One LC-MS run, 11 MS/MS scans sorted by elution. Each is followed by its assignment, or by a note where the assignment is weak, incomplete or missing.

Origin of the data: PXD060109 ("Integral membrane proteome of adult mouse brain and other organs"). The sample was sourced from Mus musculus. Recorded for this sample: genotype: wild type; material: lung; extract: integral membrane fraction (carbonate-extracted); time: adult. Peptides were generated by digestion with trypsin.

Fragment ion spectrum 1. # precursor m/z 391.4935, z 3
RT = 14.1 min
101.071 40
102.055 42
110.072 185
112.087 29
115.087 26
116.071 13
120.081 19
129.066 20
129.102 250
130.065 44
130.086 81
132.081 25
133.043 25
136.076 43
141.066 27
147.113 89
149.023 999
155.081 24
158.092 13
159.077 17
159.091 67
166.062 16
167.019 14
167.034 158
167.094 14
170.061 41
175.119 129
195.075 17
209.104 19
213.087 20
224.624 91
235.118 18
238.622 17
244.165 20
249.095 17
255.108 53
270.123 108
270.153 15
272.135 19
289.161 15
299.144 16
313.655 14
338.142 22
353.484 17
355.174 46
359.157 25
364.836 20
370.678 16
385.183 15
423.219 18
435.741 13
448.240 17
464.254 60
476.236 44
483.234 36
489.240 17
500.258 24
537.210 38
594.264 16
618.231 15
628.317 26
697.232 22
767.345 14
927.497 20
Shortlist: unassigned

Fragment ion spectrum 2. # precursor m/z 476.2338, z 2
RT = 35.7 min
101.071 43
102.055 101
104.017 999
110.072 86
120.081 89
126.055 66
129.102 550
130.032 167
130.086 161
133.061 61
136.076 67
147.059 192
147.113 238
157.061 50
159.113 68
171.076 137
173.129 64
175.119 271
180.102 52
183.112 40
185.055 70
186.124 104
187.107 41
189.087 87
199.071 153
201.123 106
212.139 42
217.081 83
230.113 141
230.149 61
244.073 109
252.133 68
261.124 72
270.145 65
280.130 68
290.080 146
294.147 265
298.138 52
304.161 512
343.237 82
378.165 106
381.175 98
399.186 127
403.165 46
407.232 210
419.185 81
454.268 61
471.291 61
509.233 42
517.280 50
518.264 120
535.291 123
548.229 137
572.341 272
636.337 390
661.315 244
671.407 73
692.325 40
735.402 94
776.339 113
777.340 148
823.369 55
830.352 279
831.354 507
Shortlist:
* KMEGKPFD - toss-up
Matched peaks: 102.055 is immonium E; 120.081 is immonium F; 378.165 is y3; 692.325 is y6; 823.369 is y7

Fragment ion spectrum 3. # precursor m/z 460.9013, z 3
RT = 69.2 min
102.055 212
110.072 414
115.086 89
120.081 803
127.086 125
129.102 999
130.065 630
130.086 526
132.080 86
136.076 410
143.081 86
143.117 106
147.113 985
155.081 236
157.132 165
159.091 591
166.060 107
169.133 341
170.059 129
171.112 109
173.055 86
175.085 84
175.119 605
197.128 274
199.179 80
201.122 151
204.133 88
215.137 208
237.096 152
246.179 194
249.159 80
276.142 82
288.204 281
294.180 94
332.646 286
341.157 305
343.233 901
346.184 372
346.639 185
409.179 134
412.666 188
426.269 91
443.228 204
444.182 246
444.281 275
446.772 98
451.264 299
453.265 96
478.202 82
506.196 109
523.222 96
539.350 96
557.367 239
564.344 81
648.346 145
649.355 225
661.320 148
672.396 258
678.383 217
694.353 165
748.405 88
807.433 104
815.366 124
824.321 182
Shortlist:
* (fo)-KHDNWDLTPVK - likely
* K(fo)HDNWDLTPVK - long shot
The doubt is over which residue is modified.
Matched peaks for the first candidate: 110.072 is immonium H; 129.102 is a1; 130.086 is y1-17; 147.113 is y1; 159.091 is immonium W; 169.133 is internal PV-28; 197.128 is internal PV; 215.137 is internal LT; 246.179 is y2; 276.142 is b2-18; 343.233 is y3; 346.639 is b5-17(2+); 409.179 is b3; 412.666 is b6(2+); 426.269 is y4-18; 444.281 is y4; 506.196 is b4-17; 523.222 is b4; 539.350 is y5-18; 557.367 is y5; 672.396 is y6; 824.321 is b6

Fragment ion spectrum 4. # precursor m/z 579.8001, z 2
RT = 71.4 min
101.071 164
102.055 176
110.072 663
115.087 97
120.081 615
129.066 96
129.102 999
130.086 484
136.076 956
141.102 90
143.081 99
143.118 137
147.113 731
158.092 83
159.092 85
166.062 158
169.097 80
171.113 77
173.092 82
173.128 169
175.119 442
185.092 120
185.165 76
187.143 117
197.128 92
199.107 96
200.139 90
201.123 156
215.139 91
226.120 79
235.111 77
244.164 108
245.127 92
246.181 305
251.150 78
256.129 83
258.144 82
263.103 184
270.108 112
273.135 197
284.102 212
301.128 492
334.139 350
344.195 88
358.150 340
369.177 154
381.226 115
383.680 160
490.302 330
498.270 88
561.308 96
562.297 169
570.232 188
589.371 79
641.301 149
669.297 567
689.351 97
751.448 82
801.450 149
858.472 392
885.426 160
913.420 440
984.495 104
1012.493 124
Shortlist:
* YHPD(cam)VPFVK - likely
Matched peaks: 110.072 is immonium H; 120.081 is immonium F; 129.102 is y1-18; 130.086 is y1-17; 136.076 is immonium Y; 147.113 is y1; 197.128 is internal VP; 245.127 is internal PF; 246.181 is y2; 270.108 is internal PD(cam); 273.135 is a2; 301.128 is b2; 344.195 is internal VPF; 369.177 is internal PD(cam)V; 383.680 is b6(2+); 490.302 is y4; 498.270 is y8(2+); 570.232 is b4; 589.371 is y5; 641.301 is a5; 669.297 is b5; 858.472 is y7; 885.426 is a7; 913.420 is b7; 984.495 is a8; 1012.493 is b8

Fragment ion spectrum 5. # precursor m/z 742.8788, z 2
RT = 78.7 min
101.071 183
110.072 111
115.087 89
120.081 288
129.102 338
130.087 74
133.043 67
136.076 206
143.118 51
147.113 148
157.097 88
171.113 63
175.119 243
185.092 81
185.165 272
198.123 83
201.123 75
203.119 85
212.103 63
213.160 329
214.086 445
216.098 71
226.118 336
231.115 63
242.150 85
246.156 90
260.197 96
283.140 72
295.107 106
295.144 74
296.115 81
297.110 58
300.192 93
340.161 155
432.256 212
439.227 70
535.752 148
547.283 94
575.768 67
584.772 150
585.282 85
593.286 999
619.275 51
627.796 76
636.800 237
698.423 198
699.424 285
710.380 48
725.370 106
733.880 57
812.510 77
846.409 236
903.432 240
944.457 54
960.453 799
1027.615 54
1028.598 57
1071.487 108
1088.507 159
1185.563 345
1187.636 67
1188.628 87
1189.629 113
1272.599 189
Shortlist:
* VLSPQGGPW(ox)DSVAR - toss-up
* VLSPQGGP(ox)WDSVAR - long shot
The doubt is over which residue is modified.
Matched peaks for the first candidate: 101.071 is immonium Q; 143.118 is internal VA-28; 157.097 is internal SP-28; 171.113 is internal VA; 175.119 is y1; 185.092 is internal SP; 185.165 is a2; 198.123 is internal PQ-28; 201.123 is internal LS; 212.103 is internal GGP; 213.160 is b2; 226.118 is internal PQ; 246.156 is y2; 283.140 is internal PQG; 300.192 is b3; 340.161 is internal PQGG; 432.256 is y4; 535.752 is y10-18(2+); 547.283 is y5; 584.772 is y11-17(2+); 593.286 is y11(2+); 627.796 is y12-18(2+); 636.800 is y12(2+); 733.880 is p-18(2+); 846.409 is y7; 903.432 is y8; 960.453 is y9; 1071.487 is y10-17; 1088.507 is y10; 1185.563 is y11; 1272.599 is y12

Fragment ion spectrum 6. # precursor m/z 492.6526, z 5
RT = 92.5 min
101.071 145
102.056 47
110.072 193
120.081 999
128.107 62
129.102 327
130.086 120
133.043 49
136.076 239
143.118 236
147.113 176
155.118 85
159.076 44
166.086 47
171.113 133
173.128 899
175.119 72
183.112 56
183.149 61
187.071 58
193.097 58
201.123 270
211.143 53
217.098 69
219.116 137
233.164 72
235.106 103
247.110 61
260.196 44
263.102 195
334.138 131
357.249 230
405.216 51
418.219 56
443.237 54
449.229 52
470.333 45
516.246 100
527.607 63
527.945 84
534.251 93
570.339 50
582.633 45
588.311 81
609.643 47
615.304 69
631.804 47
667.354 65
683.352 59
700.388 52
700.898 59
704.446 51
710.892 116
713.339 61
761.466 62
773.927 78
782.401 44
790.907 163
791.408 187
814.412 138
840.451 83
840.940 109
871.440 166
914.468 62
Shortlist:
* TVFDAVM(ox)VC(cam)SGHHIQPH(cam)LPLK - toss-up
* TVFDAVM(ox)VC(cam)SGHH(cam)IQPHLPLK - long shot
The doubt is over which residue is modified.
Matched peaks for the first candidate: 101.071 is immonium Q; 110.072 is immonium H; 120.081 is immonium F; 129.102 is y1-18; 130.086 is y1-17; 133.043 is immonium C(cam); 143.118 is internal AV-28; 147.113 is y1; 159.076 is internal DA-28; 171.113 is internal AV; 173.128 is a2; 183.112 is b2-18; 183.149 is internal LP-28; 187.071 is internal DA; 201.123 is b2; 211.143 is internal LP; 219.116 is internal VM(ox)-28; 235.106 is internal FD-28; 247.110 is internal VM(ox); 260.196 is y2; 263.102 is internal FD; 334.138 is internal FDA; 357.249 is y3; 470.333 is y4; 516.246 is b5-18; 527.607 is y13(3+); 527.945 is y13(3+)+i; 534.251 is b5; 570.339 is y9(2+); 609.643 is y15(3+); 710.892 is y12(2+); 761.466 is y6; 782.401 is y13-17(2+); 790.907 is y13(2+); 791.408 is y13(2+)+i

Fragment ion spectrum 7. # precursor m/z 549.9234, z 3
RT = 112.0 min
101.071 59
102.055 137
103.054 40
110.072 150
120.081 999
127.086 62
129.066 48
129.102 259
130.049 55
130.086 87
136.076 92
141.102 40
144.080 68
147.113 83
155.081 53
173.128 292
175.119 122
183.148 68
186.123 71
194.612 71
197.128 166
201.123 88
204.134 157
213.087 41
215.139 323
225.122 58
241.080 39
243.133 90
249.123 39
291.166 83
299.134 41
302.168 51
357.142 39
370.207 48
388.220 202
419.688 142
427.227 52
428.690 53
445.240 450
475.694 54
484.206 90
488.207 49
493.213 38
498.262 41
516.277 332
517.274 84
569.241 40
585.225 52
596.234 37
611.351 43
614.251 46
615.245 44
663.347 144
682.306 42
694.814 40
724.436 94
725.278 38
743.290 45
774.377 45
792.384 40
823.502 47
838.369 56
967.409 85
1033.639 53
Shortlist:
* ELFSNLQEFAGPSGK plus an aluminium ion in place of three protons (+23.958 Da), site not determined - very likely
Matched peaks: 101.071 is immonium Q; 102.055 is immonium E; 120.081 is immonium F; 127.086 is internal GP-28; 129.066 is internal AG; 129.102 is y1-18; 130.086 is y1-17; 147.113 is y1; 155.081 is internal GP; 186.123 is y2-18; 194.612 is y4(2+); 204.134 is y2; 291.166 is y3; 299.134 is internal GPSG; 370.207 is y4-18; 388.220 is y4; 427.227 is y5-18; 445.240 is y5; 498.262 is y6-18; 516.277 is y6; 517.274 is y10(2+); 663.347 is y7; 774.377 is y8-18; 792.384 is y8; 838.369 is b7-18; 967.409 is b8-18

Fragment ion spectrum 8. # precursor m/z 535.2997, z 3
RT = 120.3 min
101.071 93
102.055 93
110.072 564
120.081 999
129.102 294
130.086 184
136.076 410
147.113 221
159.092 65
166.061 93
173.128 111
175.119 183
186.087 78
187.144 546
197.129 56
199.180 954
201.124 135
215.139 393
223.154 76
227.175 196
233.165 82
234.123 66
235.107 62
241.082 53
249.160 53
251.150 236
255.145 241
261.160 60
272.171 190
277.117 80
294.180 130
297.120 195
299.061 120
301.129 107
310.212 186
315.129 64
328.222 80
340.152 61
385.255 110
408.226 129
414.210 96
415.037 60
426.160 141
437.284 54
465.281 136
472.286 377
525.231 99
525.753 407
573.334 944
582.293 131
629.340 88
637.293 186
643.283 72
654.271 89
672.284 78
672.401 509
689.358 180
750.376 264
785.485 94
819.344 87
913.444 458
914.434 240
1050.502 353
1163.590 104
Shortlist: not identified

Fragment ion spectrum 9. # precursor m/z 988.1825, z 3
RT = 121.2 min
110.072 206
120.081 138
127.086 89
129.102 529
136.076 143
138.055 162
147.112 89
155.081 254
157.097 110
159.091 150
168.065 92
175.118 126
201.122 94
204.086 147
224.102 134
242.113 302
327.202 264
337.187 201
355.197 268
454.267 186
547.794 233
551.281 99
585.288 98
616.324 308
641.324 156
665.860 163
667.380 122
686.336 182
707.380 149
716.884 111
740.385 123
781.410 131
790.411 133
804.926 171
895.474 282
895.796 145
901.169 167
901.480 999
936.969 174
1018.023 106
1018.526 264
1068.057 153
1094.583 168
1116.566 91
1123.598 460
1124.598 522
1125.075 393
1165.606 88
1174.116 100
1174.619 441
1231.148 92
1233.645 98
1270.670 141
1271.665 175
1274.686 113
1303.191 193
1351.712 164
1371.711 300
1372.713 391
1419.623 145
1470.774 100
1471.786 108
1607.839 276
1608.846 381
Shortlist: unidentified

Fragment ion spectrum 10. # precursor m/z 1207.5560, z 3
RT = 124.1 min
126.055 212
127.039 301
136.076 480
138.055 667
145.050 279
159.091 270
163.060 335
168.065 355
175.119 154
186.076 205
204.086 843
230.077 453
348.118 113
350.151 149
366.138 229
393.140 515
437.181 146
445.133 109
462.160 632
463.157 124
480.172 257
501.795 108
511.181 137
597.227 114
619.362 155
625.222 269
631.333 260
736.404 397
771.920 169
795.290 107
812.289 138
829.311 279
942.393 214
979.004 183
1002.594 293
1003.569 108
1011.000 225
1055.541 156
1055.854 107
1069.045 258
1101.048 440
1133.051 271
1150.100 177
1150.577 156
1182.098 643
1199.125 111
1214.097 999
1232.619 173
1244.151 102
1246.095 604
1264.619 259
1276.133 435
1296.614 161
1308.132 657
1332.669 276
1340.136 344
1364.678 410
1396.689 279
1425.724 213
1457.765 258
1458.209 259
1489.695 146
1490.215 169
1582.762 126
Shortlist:
* NDYSYWLSTPEPM(ox)PM(ox)SM(ox)APISGDNIRPFISR - long shot
* NDYSYWLSTPEPM(ox)P(ox)M(ox)SMAPISGDNIRPFISR - long shot
* NDYSYWLSTPEP(ox)MPM(ox)SM(ox)APISGDNIRPFISR - long shot
* NDYSYWLSTPEPM(ox)P(ox)MSM(ox)APISGDNIRPFISR - long shot
The doubt is over which residue is modified.
Matched peaks for the first candidate: 136.076 is immonium Y; 159.091 is immonium W; 175.119 is y1; 230.077 is b2; 393.140 is b3; 437.181 is internal SYW; 462.160 is b4-18; 480.172 is b4; 501.795 is y8(2+); 619.362 is y5; 625.222 is b5-18; 631.333 is y11(2+); 736.404 is y13(2+); 771.920 is y14(2+); 812.289 is b6-17; 829.311 is b6; 942.393 is b7; 979.004 is y18-64(2+); 1002.594 is y8; 1011.000 is y18(2+); 1101.048 is y20-64(2+); 1133.051 is y20(2+); 1214.097 is y22-64(2+); 1246.095 is y22(2+); 1264.619 is y23-64(2+); 1296.614 is y23(2+); 1308.132 is y24-64(2+); 1340.136 is y24(2+); 1364.678 is y25-64(2+); 1396.689 is y25(2+); 1489.695 is y26(2+)

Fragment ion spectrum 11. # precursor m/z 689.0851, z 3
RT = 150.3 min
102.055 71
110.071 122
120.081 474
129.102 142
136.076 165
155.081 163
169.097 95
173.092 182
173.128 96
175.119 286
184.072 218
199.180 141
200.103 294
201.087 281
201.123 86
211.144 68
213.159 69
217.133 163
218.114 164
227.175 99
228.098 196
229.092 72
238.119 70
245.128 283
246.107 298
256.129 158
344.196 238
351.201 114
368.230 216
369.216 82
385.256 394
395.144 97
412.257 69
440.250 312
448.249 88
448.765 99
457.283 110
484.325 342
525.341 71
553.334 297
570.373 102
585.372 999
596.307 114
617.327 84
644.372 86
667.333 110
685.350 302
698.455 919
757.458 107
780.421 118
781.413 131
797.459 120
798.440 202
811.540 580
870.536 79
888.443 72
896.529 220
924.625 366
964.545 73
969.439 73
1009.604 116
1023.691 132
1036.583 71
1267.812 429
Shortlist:
* (cam)-STPASLALPFVLILTVPLR - toss-up
Matched peaks: 120.081 is immonium F; 169.097 is internal PA; 173.128 is internal SL-28; 175.119 is y1; 199.180 is internal LI-28; 201.123 is internal SL; 211.144 is internal LP; 213.159 is internal VL; 217.133 is internal PF-28; 218.114 is a2; 227.175 is internal LI; 228.098 is b2-18; 238.119 is internal PAS-18; 245.128 is internal PF; 246.107 is b2; 256.129 is internal PAS; 344.196 is internal PFV; 368.230 is y3-17; 369.216 is internal PASL; 385.256 is y3; 440.250 is internal PASLA; 457.283 is internal LPFV; 484.325 is y4; 553.334 is internal PASLAL; 585.372 is y5; 596.307 is b6-18; 685.350 is b7; 698.455 is y6; 780.421 is b8-18; 798.440 is b8; 811.540 is y7; 924.625 is y8; 1023.691 is y9; 1267.812 is y11